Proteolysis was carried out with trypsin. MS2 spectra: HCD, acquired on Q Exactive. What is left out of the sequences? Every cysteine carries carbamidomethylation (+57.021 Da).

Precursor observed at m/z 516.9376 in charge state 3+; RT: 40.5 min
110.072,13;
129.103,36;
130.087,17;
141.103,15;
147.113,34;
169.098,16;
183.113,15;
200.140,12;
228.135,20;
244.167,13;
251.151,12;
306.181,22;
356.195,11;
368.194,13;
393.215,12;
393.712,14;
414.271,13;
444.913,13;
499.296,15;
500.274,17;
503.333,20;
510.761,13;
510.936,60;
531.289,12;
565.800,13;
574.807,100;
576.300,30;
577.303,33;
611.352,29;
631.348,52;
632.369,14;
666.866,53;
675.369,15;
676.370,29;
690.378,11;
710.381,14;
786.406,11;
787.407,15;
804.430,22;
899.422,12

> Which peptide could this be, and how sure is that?
ESALSRASDESLRK
Certainty: 0.99

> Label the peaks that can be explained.
y10²⁺ 574.807, p-H2O³⁺ 510.936, y12²⁺ 666.866, y11²⁺ 631.348, y1-H2O 129.103, y1 147.113, y4 503.333, y1-NH3 130.087, y5 632.369, y13²⁺ 710.381, y10-H2O²⁺ 565.800, y12³⁺ 444.913, y3-NH3²⁺ 200.140, y9²⁺ 531.289, b9-H2O 899.422